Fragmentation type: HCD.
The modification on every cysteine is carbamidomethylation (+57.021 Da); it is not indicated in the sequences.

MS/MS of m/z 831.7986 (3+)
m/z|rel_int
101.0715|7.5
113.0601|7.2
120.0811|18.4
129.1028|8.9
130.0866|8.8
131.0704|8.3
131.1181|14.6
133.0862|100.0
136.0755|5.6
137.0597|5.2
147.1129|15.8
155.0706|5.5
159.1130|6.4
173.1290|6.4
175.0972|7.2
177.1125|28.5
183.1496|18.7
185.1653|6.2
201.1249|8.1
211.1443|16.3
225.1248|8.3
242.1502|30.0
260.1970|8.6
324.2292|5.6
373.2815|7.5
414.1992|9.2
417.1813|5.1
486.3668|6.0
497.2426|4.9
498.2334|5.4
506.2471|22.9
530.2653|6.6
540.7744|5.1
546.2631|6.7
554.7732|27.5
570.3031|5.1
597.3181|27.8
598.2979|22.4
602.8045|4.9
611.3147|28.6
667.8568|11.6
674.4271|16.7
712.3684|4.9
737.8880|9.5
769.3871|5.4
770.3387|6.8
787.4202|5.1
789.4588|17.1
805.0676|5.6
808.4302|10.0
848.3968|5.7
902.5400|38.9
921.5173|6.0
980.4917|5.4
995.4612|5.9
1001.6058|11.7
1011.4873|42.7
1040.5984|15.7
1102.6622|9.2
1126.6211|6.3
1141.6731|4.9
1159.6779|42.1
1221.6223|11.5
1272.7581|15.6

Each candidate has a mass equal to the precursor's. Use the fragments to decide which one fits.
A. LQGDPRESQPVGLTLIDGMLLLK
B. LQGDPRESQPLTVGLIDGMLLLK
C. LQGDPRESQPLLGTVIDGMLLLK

C, that is, LQGDPRESQPLLGTVIDGMLLLK. Matched b and y fragment ions: 14 for A, 17 for B and 21 for C.

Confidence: secure, 99%
Ions assigned:
1011.4873,b9
1159.6779,y11
902.5400,y8
242.1502,b2
611.3147,b11++
554.7732,b10++
506.2471,b9++
598.2979,int. PRESQ
183.1496,int. PL-CO
789.4588,y7
674.4271,y6
211.1443,int. PL
147.1129,y1
1040.5984,y19++
1272.7581,y12
1001.6058,y9
667.8568,b12++
1221.6223,b11
737.8880,b14-H2O++
414.1992,b4
1102.6622,y10
129.1028,y1-H2O
130.0866,y1-NH3
260.1970,y2
225.1248,b2-NH3
201.1249,int. TV
101.0715,imm. Q
373.2815,y3
546.2631,b10-NH3++
173.1290,int. TV-CO
1126.6211,y21++
486.3668,y4
324.2292,int. PLL
498.2334,int. DPRE
417.1813,int. IDGM
787.4202,b15-H2O++
497.2426,b9-H2O++
1141.6731,y11-H2O
602.8045,b11-NH3++